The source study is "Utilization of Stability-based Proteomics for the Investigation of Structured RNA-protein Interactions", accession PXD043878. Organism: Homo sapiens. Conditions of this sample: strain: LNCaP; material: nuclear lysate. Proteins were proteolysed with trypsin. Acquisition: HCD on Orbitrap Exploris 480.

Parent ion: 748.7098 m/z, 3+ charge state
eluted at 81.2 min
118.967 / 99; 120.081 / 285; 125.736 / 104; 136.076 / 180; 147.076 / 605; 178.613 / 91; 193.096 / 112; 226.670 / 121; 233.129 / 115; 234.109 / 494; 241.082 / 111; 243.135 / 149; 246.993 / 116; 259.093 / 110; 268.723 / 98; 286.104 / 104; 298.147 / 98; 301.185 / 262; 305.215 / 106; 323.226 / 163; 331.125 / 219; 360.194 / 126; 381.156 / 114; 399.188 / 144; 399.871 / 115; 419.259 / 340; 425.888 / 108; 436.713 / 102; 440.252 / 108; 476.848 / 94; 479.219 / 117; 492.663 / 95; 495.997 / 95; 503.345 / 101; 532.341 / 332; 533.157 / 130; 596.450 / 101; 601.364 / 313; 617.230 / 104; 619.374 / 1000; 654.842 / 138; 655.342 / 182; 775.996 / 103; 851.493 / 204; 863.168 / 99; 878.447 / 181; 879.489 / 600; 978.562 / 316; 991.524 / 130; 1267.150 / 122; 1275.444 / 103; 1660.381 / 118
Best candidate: [+304.2071]-NLSPYVSNELLEEAFSQ
Match confidence: fairly high, 90%
Error: -9.2 ppm; Share of listed intensity explained: 57%; Cleavages seen: 7 of 16; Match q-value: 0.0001; Taxon: Homo sapiens; Measured neutral mass: 2243.108 Da; Specificity: one end was not made by the enzyme; Residues whose order the peaks leave open: P4-Y5, S7-F15
Fragment annotation: imm. F = 120.081, imm. Y = 136.076, y(1) = 147.076, y(2) = 234.109, int. EE-18 = 241.082, int. EL = 243.135, int. EE = 259.093, intact tag = 305.215, int. SNE = 331.125, int. PYV = 360.194, b(1) = 419.259, b(2) = 532.341, b(3)-18 = 601.364, b(3) = 619.374, a(5) = 851.493, b(5) = 879.489, b(6) = 978.562